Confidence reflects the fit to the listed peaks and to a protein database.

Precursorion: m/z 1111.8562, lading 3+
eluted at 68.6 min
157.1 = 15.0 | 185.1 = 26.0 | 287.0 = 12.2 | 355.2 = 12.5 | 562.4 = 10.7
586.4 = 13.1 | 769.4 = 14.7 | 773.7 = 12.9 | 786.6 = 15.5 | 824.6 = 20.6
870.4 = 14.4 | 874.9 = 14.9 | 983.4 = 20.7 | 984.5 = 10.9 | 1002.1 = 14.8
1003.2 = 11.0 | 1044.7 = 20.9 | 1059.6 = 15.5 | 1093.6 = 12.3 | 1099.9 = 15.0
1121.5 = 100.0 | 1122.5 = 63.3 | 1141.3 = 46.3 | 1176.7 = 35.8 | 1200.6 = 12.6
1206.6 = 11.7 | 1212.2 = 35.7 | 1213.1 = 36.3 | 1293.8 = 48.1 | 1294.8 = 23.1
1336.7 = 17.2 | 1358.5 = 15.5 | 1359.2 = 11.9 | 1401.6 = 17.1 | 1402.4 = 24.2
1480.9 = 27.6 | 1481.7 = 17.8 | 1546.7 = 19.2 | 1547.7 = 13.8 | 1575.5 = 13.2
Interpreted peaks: 983.4 [y(9)], 1336.7 [y(12) +HTD], 1546.7 [y(14) +PL], 824.6 [y(15)(2+) +T], 1002.1 [y(18)(2+) +QNI], 1059.6 [y(19)(2+) +D], 1141.3 [y(20)(2+) +Y], 1176.7 [y(21)(2+) +A], 1212.2 [y(22)(2+) +A], 1293.8 [y(23)(2+) +Y], 1358.5 [y(24)(2+) +E], 1401.6 [y(25)(2+) +S], 1480.9 [y(27)(2+) +GT], 185.1 [b(2) +LA], 355.2 [b(4)-H2O], 157.1 [a(2)], 984.5 [y(9) iso1], 1547.7 [y(14) iso1]
Plausible peptides:
- LASTGTSEYAAYDQNITPLHTDFSGSSTERI selected as M+1 [very likely, 90%]
PTMs: none | Elemental formula: C143H218N38O54 | Calculated mass: 3331.5481 Da | Matched intensity: 46% | Bonds covered: 14 of 30 | Protein: Integrator complex subunit 14 (INTS14, Q96SY0) | Protein's organism: Homo sapiens | Residues whose order the peaks leave open: L1-A2, S3-T4, G5-T6, Q14-I16, P18-L19, H20-D22, F23-I31

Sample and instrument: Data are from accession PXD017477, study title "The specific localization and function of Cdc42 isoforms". Sample from Homo sapiens. The study asks whether the two splice isoforms of CDC42, the ubiquitous (CDC42u) and the brain isoform (CDC42b), bind different partners. GFP-tagged constitutively active forms of each isoform, and a GFP-only control, were expressed in HEK cells and pulled down with GFP-Trap beads. Co-precipitated proteins were identified by LC-MS/MS with 4 replicates per condition. Sample details: strain: HEK; material: cell lysate; extract: GFP-Trap immunoprecipitation, on-bead trypsin/LysC digest; time: 2 days after transfection. The peptides result from digestion with trypsin. Fragmentation was carried out by HCD, with Orbitrap Fusion as the instrument. Fragment m/z values are accurate only to about 0.5.